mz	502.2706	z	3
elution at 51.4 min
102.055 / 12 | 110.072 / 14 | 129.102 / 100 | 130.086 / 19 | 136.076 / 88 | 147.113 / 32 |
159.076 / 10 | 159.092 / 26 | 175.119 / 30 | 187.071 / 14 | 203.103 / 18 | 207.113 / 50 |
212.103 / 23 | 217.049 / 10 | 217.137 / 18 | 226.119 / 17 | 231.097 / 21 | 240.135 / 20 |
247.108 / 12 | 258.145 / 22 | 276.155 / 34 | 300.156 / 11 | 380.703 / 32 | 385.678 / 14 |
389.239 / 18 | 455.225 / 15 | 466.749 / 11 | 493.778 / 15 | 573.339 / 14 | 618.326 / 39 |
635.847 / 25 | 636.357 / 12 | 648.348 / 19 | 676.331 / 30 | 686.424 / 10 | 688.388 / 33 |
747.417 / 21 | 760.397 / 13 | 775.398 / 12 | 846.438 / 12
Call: AYGKDFHLIQANK
Match confidence: 0.90
Theoretical neutral mass: 1503.7834 Da
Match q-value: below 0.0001
Protein match: Mesoderm induction early response protein 1 (Mier1, Q5UAK0)
Residues: 301-313
Order not fixed by the main ion series: A1-Y2, G3-H7, I9-N12
What each peak is: [(147.113, "y1"), (573.339, "y5"), (686.424, "y6"), (635.847, "y11^2+"), (129.102, "y1-H2O"), (130.086, "y1-NH3"), (207.113, "a2"), (110.072, "Imm-H"), (136.076, "Imm-Y")]

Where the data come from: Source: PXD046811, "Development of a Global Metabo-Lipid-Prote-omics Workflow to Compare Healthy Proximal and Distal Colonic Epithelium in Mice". Origin (species): Mus musculus. Digestion: trypsin. These are HCD spectra acquired on Q Exactive HF-X.